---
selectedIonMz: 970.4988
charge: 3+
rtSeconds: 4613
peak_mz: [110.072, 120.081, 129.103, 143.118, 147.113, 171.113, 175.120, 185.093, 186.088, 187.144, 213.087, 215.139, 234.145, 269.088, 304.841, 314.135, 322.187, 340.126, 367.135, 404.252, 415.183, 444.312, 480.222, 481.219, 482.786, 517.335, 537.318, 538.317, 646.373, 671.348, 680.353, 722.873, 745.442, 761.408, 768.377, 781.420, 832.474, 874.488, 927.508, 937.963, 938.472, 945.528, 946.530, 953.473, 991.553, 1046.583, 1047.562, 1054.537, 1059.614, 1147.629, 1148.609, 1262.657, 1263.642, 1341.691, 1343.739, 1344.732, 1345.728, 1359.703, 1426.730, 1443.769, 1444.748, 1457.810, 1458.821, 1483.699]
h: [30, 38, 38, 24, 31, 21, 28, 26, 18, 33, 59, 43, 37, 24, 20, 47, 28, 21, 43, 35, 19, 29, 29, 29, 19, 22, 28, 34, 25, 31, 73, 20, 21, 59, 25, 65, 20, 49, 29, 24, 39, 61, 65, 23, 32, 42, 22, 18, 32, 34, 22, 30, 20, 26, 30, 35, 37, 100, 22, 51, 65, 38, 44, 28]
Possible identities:
- (ac)-GQILTMANPIIGNGGAPDTTALDELGLSK - strong, 90%
Modified residues: acetylation on the N-terminus | Elemental formula: C125H209N33O44S | Calculated mass: 2908.4852 Da | Precursor error: -3.6 ppm | Share of listed intensity explained: 39% | Protein match: Carbamoyl-phosphate synthase [ammonia], mitochondrial (CPS1, P31327) | Order taken from the database: G1-Q2, I3-A16, G26-L27
Fragment annotation: y1 147.11, y2 234.15, y4 404.25, y5 517.34, y6 646.37, y7 761.41, y8 874.49, y9 945.53, y10 1046.58, y11 1147.63, y12 1262.66, y13 1359.70, y13^2 680.35, y27^2 1341.69, y1-H2O 129.10, y9-H2O 927.51, y13-H2O^2 671.35, int GGA 186.09, int PDT 314.14, int PDTT 415.18, y9 13C 946.53

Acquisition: Origin (species): Homo sapiens. Sample details: material: liver tissue; method: LC-MS/MS, Q Exactive HF. Proteins were proteolysed with trypsin. MS2 fragmentation method: HCD.